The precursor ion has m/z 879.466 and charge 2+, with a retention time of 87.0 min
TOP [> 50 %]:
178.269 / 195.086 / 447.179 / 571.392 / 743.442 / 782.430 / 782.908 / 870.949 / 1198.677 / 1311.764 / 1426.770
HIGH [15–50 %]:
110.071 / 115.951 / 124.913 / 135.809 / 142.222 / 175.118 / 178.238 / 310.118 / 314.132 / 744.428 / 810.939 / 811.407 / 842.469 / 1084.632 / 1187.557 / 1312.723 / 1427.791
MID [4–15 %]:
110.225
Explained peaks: 175.118 y1, 571.392 y5, 743.442 y7, 1084.632 y10, 1198.677 y11, 1311.764 y12, 1426.770 y13, 782.430 y14 2+, 810.939 y15 2+, 195.086 b2, 447.179 b4, 1187.557 b11, 314.132 b3-H2O, 870.949 precursor-NH3 2+, 110.071 imm H
Possible sequences:
1) HGHDINELVGDGIILR [near certain, 99%]
Chemical formula: C76H124N24O24; Matched intensity: 66%; Bond coverage: 9 of 15; Observed mass: 1756.917 Da

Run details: Sample details: organism: Saccharomyces cerevisiae. Digestion of the proteins employed trypsin. Precursor fragmentation: HCD.